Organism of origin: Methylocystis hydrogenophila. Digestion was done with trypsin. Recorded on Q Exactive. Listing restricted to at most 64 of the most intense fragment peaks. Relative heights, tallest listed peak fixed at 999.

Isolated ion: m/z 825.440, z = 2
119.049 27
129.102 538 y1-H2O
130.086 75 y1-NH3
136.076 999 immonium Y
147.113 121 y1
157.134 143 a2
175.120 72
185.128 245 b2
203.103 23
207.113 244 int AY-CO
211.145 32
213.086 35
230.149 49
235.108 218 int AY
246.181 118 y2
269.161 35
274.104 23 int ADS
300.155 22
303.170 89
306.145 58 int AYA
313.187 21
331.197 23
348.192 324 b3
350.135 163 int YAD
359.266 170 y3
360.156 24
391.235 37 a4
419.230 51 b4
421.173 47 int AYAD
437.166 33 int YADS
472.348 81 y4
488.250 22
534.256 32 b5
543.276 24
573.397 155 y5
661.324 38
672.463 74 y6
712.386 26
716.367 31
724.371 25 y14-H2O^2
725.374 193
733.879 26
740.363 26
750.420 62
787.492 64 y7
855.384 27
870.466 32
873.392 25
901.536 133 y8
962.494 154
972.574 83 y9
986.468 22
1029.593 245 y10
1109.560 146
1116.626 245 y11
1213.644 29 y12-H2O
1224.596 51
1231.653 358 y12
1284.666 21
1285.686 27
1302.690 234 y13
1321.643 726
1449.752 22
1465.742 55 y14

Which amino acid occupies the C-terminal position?
Lysine, symbol K.

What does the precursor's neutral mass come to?
That works out to 1648.865 Da: (m/z − 1.00728) × 2.

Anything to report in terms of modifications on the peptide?
Negative.

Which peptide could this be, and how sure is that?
{"LAYADSGANDVTILVK": 0.99}

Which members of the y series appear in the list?
y1, y2, y3, y4, y5, y6, y7, y8, y9, y10, y11, y12, y13 and y14.

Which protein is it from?
Penicillin-binding protein activator (EHO51_04030, A0A3G8M4U5, Methylocystis rosea), residues 97 to 112 (other genes whose proteins hold it: 1).